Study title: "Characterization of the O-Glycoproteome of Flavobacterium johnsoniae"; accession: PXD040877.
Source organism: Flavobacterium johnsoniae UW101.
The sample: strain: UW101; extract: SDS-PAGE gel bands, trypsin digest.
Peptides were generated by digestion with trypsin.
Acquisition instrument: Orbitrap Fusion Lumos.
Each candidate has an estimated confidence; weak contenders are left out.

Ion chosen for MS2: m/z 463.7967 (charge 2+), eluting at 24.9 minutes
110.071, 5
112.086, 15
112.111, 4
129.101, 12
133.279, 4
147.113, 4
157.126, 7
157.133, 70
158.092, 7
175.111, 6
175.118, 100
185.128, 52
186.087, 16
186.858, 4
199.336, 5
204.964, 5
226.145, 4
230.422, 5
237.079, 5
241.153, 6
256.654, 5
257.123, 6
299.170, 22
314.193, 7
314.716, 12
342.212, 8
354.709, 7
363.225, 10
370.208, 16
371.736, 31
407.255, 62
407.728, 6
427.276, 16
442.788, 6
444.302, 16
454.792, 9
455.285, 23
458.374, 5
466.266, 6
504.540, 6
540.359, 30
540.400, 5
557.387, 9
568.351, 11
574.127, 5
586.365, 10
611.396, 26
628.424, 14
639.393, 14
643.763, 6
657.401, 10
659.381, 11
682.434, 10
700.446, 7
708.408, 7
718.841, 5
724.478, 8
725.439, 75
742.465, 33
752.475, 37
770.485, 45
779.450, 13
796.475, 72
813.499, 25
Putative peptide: IANALLRR
Assignment confidence: 99%
Mods: none | Formula: C40H75N15O10 | Monoisotopic mass: 925.5821 Da | Bond coverage: 6 of 7 | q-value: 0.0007 | Measured neutral mass: 925.579 Da | Order not shown by the fragments: L6-R7
Identified fragments: Imm-R-NH3 = 112.086; a2 = 157.133; y1-NH3 = 158.092; y1 = 175.118; b2 = 185.128; internal AN = 186.087; internal ANA = 257.123; b3 = 299.170; y2-NH3 = 314.193; y5++ = 314.716; a4 = 342.212; y6-NH3++ = 363.225; b4 = 370.208; y6++ = 371.736; y7++ = 407.255; y3-NH3 = 427.276; y3 = 444.302; precursor-H2O++ = 454.792; precursor-NH3++ = 455.285; b5-NH3 = 466.266; y4-NH3 = 540.359; y4 = 557.387; y5-NH3 = 611.396; y5 = 628.424; a7 = 724.478; y6-NH3 = 725.439; y6 = 742.465; b7 = 752.475; y7-NH3 = 796.475; y7 = 813.499